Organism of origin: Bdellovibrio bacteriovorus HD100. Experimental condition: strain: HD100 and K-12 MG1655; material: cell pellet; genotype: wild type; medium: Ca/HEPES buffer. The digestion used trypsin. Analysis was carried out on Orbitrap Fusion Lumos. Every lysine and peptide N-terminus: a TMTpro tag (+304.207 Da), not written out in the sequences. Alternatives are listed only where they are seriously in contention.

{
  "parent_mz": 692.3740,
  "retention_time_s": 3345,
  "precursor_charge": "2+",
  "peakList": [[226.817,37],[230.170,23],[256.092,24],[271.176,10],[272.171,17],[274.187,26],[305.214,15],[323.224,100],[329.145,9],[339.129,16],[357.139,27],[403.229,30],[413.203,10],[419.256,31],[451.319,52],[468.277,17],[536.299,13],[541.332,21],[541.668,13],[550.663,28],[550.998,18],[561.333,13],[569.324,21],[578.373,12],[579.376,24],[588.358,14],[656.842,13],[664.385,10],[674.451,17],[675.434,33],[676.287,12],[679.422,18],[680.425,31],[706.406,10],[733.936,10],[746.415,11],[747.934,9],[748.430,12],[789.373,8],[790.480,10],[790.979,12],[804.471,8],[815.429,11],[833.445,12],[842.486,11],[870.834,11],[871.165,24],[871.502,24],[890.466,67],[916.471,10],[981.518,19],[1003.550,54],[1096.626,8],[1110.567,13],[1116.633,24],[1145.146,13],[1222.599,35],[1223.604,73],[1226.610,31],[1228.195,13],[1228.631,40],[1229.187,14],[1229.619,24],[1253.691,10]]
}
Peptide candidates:
1. YTPSLDEVR: high
Modifications: only the fixed ones
Elemental formula: C55[13C]7H99N13[15N]2O20
Monoisotopic mass: 1382.7366 Da
Precursor error: -2.3 ppm
Backbone bonds with an ion: 4 of 8
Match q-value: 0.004
Order taken from the database: P3-D6, V8-R9
Fragment assignments:
y(3)	403.229
y(2)	274.187
b(2)	569.324
a(2)	541.332
b(6)	981.518
b(1)	468.277
intact tag	305.214
b(7)	1110.567
y(7)	815.429
y(8)	916.471